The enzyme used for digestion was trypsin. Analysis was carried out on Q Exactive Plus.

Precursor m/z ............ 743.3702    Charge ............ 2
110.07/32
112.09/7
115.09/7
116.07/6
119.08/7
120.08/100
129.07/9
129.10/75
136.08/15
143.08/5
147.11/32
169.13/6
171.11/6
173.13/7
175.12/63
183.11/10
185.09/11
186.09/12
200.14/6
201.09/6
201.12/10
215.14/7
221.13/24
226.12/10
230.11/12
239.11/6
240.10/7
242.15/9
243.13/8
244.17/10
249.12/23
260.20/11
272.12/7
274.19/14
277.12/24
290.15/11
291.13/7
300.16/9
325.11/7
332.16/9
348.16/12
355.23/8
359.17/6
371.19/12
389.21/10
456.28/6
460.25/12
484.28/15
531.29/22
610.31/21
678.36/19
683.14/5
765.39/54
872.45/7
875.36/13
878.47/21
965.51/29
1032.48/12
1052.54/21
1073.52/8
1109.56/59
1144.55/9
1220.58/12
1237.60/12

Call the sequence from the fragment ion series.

Taking the precursor at m/z 743.3702 with its charge of 2+, we get a neutral mass of 1484.726 Da.

Here is the y series, read from the C-terminus and starting from water plus a proton (19.018):
y1 175.12: +156.10 = R
y2 290.15: +115.03 = D
y3 389.21: +99.06 = V
y4 460.25: +71.04 = A
y5 531.29: +71.04 = A
y6 678.36: +147.07 = F
y7 765.39: +87.03 = S
y8 878.47: +113.08 = L/I
y9 965.51: +87.04 = S
y10 1052.54: +87.03 = S
y11 1109.56: +57.02 = G
Remainder from the last y ion to MH+: 376.17 = an open gap

Putting the steps together: <gap 376.17>GSSLSFAAVDR. This is not a full sequence. Each L may be isoleucine.

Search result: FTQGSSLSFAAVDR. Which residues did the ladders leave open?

The gap of 376.17 is FTQ, calculated 376.175.
Total: 1484.726 Da calculated, 1484.726 Da from the precursor.

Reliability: confident
Assigned peaks:
m/z 120.08: Imm-F
m/z 175.12: y1
m/z 1109.56: y11
m/z 765.39: y7
m/z 965.51: y9
m/z 221.13: a2
m/z 249.12: b2
m/z 531.29: y5
m/z 878.47: y8
m/z 610.31: y12-H2O++
m/z 1052.54: y10
m/z 678.36: y6
m/z 186.09: QG internal
m/z 460.25: y4
m/z 230.11: TQ internal
m/z 290.15: y2
m/z 183.11: SL-H2O internal
m/z 201.12: SL internal
m/z 389.21: y3
m/z 242.15: AAV internal
m/z 112.09: Imm-R-NH3
m/z 115.09: AA-CO internal
m/z 173.13: SL-CO internal
m/z 359.17: b3-H2O
m/z 171.11: AV internal
m/z 143.08: AA internal